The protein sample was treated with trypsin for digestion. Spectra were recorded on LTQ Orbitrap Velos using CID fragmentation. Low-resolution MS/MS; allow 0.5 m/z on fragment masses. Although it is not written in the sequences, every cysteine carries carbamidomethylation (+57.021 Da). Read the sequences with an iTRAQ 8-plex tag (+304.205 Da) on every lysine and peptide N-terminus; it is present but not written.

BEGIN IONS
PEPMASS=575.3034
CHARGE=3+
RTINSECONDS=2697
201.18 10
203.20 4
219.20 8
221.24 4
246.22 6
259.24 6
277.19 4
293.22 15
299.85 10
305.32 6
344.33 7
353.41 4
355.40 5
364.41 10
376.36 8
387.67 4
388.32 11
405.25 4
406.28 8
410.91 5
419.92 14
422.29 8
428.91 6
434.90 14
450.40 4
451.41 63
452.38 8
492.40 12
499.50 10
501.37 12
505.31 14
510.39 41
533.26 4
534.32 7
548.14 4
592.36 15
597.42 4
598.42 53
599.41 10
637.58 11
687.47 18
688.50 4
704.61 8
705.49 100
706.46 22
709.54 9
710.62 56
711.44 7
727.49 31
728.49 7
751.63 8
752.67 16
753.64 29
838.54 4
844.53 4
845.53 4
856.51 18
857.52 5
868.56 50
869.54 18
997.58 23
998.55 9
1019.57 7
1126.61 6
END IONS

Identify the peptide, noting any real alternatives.
AESIYEEM(ox)K (99%)

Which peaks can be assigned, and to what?
y2(2+) 299.85, b4-18(2+) 344.33, b4(2+) 353.41, y3(2+) 364.41, b1 376.36, y4-18(2+) 419.92, y4(2+) 428.91, b5(2+) 434.90, y1 451.41, y1 isotope 452.38, b6(2+) 499.50, y5-18(2+) 501.37, b2 505.31, y5(2+) 510.39, b3 592.36, y2 598.42, y2 isotope 599.41, b8(2+) 637.58, b4-18 687.47, b4-18 isotope 688.50, b4 705.49, b4 isotope 706.46, y3-18 709.54, y3 727.49, y3 isotope 728.49, y4-18 838.54, y4 856.51, y4 isotope 857.52, b5 868.56, b5 isotope 869.54, b6 997.58, b6 isotope 998.55, y5 1019.57, b7 1126.61

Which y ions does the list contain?
y1, y2, y3, y4 and y5.